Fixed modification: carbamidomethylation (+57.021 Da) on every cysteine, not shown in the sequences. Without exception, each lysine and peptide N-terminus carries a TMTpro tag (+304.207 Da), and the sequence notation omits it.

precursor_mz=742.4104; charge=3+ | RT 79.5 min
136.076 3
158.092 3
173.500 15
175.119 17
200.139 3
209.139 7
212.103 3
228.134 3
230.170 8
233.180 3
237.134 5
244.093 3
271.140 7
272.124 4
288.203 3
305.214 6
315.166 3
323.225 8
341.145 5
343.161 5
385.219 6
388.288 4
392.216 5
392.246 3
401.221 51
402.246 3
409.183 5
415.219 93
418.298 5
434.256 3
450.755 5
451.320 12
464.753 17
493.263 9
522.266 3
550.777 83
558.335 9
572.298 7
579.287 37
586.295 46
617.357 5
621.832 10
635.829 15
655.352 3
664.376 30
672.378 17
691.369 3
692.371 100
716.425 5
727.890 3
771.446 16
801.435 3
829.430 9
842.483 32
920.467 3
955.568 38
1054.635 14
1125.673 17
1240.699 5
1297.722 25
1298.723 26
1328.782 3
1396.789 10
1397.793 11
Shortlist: {"CGGLHVGDAVLAVNGVNLR": "99%"}
Mods: only the fixed ones | Molecular formula: C89[13C]7H162N28[15N]2O28S | Calculated monoisotopic mass: 2224.2071 Da | Precursor mass error: +1.0 ppm | Explained intensity: 81% | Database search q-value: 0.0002
Matched peaks: [(158.09, "y1-NH3"), (175.12, "y1"), (200.14, "internal NL-CO"), (209.14, "internal HV-CO"), (228.13, "internal NL"), (237.13, "internal HV"), (244.09, "internal GDA"), (271.14, "internal VNG"), (272.12, "internal VGD"), (288.20, "y2"), (305.21, "intact tag"), (343.16, "internal VGDA"), (385.22, "y3-NH3"), (402.25, "y3"), (409.18, "internal HVGD"), (415.22, "b5++"), (464.75, "b6++"), (493.26, "b7++"), (522.27, "b2"), (550.78, "b8++"), (558.34, "y5"), (579.29, "b3"), (586.30, "b9++"), (635.83, "b10++"), (655.35, "y6-NH3"), (664.38, "a4"), (672.38, "y6"), (692.37, "b4"), (727.89, "b12++"), (771.45, "y7"), (801.44, "a5"), (829.43, "b5"), (842.48, "y8"), (955.57, "y9"), (1054.64, "y10"), (1125.67, "y11"), (1240.70, "y12"), (1297.72, "y13"), (1298.72, "y13 isotope"), (1396.79, "y14"), (1397.79, "y14 isotope")]

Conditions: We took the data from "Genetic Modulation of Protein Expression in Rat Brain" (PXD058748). The sample comes from Rattus norvegicus. Recorded for this sample: material: whole brain. The digesting enzyme was trypsin. Setup: Orbitrap Fusion, HCD.